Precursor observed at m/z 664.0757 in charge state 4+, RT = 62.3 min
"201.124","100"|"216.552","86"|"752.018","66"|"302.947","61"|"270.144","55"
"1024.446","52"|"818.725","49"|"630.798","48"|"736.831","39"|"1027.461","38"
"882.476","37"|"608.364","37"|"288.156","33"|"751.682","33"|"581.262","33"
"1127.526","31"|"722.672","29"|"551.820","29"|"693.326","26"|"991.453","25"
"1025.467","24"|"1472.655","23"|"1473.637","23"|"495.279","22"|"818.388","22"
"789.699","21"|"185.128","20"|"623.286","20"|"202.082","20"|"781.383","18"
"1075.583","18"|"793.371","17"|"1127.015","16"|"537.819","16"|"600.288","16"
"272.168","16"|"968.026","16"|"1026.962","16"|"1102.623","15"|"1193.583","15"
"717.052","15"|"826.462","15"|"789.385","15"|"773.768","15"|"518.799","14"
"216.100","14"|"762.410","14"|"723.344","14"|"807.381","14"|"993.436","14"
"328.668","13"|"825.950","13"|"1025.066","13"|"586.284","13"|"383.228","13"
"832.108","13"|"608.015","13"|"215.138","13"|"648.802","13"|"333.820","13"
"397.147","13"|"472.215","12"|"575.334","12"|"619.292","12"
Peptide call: SLSLSLADSGHLPDVHGFNSYGSHR, probability 0.99
Modifications: none
Elemental formula: C115H173N35O38
Monoisotopic mass: 2652.2681 Da
Explained intensity: 50%
Backbone bonds with an ion: 13 of 24
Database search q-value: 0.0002
Protein: Plakophilin-3 (PKP3, Q9Y446)
Position in protein: 283-307
Neutral mass: 2652.274 Da
Order not shown by the fragments: S1-L2, D8-H11, P13-D14, G17-S20, Y21-S23, H24-R25
Peak annotations: 201.124 b2, 270.144 b3-H2O, 288.156 b3, 383.228 b4-H2O, 397.147 internal DSGH, 581.262 y10++, 619.292 y5, 630.798 y11++, 722.672 y20+++, 736.831 y13++, 751.682 y21+++, 752.018 y21+++ isotope, 781.383 b23+++, 789.385 y22+++, 793.371 y14++, 818.388 y23+++, 818.725 y23+++ isotope, 991.453 y18++, 1024.446 y9, 1026.962 y19++, 1027.461 y19++ isotope, 1127.015 y21++, 1127.526 y21++ isotope, 1472.655 y13

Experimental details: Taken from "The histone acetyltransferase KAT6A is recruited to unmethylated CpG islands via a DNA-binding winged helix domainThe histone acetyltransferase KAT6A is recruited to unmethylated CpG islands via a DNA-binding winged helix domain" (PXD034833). Organism(s): Homo sapiens. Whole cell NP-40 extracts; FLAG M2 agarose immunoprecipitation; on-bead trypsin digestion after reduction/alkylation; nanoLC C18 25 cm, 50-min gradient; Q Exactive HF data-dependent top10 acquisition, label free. Conditions of this sample: strain: HEK293; material: cells; extract: FLAG immunoprecipitation. The proteins had been digested by trypsin. Fragmentation by HCD; spectra measured on Q Exactive HF.